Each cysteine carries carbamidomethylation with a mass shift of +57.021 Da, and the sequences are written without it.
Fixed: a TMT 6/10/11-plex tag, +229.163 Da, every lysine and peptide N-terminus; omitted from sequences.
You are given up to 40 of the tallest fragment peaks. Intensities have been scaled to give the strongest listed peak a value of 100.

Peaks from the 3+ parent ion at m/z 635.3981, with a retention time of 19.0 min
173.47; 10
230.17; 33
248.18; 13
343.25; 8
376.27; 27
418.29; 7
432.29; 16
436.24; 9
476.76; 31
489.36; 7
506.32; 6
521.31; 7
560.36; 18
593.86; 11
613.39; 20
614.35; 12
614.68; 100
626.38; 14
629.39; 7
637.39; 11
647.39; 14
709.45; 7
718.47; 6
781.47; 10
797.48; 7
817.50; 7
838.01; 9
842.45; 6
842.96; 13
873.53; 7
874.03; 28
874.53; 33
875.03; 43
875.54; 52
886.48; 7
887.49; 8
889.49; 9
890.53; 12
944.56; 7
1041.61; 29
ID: LYKPPEGTALK (almost certain)
Elemental formula: C81[13C]12H153N16[15N]3O22
Mass error: -1.4 ppm
Intensity explained: 26%
Source protein: Pyrimidine-specific carbamoyl phosphate synthase-aspartate carbamoyl transferase (CTHT_0032600, G0S583)
Measured neutral mass: 1903.172 Da
Residues whose order the peaks leave open: P5-E6, G7-A9
Peak annotations:
230.17	whole tag
343.25	b1
376.27	y1
432.29	b3^2
489.36	y2
506.32	b2
521.31	y8^2
593.86	b6^2
629.39	p-H2O^3
718.47	y5
781.47	y10^2
944.56	y7
1041.61	y8

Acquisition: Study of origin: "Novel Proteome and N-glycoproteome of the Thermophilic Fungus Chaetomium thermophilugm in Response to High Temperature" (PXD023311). Material from Thermochaetoides thermophila was analysed. Peptides were produced with trypsin as the protease. The fragmentation method was HCD, and the measurements were made on Q Exactive Plus.